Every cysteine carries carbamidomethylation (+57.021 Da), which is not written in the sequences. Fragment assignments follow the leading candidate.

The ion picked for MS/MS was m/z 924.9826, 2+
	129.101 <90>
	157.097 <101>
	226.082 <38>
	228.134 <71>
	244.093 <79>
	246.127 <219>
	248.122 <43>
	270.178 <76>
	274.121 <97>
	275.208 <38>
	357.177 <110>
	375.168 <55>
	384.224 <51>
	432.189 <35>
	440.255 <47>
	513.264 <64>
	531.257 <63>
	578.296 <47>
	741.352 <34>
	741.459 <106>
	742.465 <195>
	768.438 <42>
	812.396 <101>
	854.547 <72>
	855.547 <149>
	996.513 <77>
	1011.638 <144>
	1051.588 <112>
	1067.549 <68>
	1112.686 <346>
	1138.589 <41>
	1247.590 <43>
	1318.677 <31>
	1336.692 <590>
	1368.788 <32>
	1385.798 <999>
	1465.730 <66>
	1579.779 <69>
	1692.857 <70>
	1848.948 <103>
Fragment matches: 275.208 y2, 578.296 y5, 741.352 y6, 812.396 y7, 996.513 y9, 1067.549 y10, 1138.589 y11, 1336.692 y13, 1465.730 y14, 1579.779 y15, 1692.857 y16, 157.097 b1, 270.178 b2, 384.224 b3, 513.264 b4, 1318.677 y13-H2O, 129.101 a1, 1848.948 p, 357.177 internal INE, 375.168 internal MDK, 432.189 internal GMDK
Top candidate: [Carbamyl]-IINEPTAAAIAYGMDKK (confidence 0.85)
Mods: carbamylation on the N-terminus
Calculated mass: 1847.9451 Da
Precursor mass error: +3.0 ppm
Matched intensity: 40%
Backbone bonds with an ion: 11 of 16
Protein's organism: Nematostella vectensis
Neutral mass: 1847.951 Da
Order not fixed by the main ion series: P5-T6, A9-I10, G13-D15

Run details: Organism: Nematostella vectensis. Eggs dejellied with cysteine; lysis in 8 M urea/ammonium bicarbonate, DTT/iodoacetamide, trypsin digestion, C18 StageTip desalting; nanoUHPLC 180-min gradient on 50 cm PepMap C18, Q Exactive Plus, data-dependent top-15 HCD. Enzyme: trypsin. Fragments with a clear isotope pattern were recalculated as singly charged ions.